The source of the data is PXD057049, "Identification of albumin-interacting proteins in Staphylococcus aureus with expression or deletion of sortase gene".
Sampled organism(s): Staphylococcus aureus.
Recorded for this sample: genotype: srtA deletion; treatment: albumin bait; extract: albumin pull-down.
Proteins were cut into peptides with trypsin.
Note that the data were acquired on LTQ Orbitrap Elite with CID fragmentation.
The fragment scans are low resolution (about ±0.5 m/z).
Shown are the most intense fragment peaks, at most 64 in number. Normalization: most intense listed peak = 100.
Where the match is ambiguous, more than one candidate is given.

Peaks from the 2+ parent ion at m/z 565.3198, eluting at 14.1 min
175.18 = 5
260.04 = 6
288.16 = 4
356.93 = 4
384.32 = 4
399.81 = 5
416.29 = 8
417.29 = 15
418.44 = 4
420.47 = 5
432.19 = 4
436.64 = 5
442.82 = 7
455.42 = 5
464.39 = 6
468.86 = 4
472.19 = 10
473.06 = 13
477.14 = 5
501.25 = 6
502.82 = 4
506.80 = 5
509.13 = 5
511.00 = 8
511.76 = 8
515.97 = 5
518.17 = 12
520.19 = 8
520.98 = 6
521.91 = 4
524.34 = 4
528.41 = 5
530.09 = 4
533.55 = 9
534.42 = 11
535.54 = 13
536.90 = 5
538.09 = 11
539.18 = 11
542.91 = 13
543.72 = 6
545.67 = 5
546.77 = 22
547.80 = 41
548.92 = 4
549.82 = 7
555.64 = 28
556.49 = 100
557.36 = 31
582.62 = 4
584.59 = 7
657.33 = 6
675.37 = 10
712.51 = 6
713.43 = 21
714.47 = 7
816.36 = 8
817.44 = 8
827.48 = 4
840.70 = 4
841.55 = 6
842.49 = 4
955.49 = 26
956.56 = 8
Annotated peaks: y1 +R 175.18 | y2 +I 288.16 | y3 +E 417.29 | b6 713.43 | b8 +EI 955.49 | parent-H2O 2+ 556.49 | y3 isotope 418.44 | b6 isotope 714.47 | b8 isotope 956.56
Proposed peptide: RIINTDEIR
Match probability: 45%
Competing matches: EVSQIREIR, probability 5%
Different peptides fit this precursor.
Precursor neutral mass: 1128.625 Da